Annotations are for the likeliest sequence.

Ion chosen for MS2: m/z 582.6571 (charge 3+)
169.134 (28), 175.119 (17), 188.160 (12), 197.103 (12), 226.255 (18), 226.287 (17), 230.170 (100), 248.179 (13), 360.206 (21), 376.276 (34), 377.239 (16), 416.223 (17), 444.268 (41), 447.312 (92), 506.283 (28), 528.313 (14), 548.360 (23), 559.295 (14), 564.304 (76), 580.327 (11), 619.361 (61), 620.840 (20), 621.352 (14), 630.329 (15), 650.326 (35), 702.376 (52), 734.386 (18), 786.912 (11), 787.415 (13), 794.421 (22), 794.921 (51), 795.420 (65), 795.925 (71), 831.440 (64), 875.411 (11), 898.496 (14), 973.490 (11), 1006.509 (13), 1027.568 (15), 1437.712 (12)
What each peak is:
  376.276 y1 +K[TMT6plex]
  447.312 y2 +A
  619.361 y4 +GD
  734.386 y5 +D
  831.440 y6 +P
  416.223 y6^2
  1027.568 y8 +PV
  620.840 y10^2 +GR
  377.239 b1 +[TMT6plex]-F
  506.283 b2 +E
  360.206 b4^2 +GR
  564.304 b8^2
  650.326 b10^2 +GD
  702.376 b4-NH3
  898.496 b6-NH3
  230.170 cleaved tag
Interpretation: [TMT6plex]-FEGRPVPDGDAK[TMT6plex]
P(correct): 99%
Modifications: a TMT 6/10/11-plex tag on the N-terminus and a TMT 6/10/11-plex tag on K12
Mass error: -1.1 ppm
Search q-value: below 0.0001
Organism: Homo sapiens
Precursor neutral mass: 1744.949 Da
Order not shown by the fragments: G3-R4, P5-V6, G9-D10

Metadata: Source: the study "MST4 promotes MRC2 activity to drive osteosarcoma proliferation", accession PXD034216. Taxon: Homo sapiens. Protein digestion was performed with trypsin. Spectra from Orbitrap Fusion, fragmentation method HCD.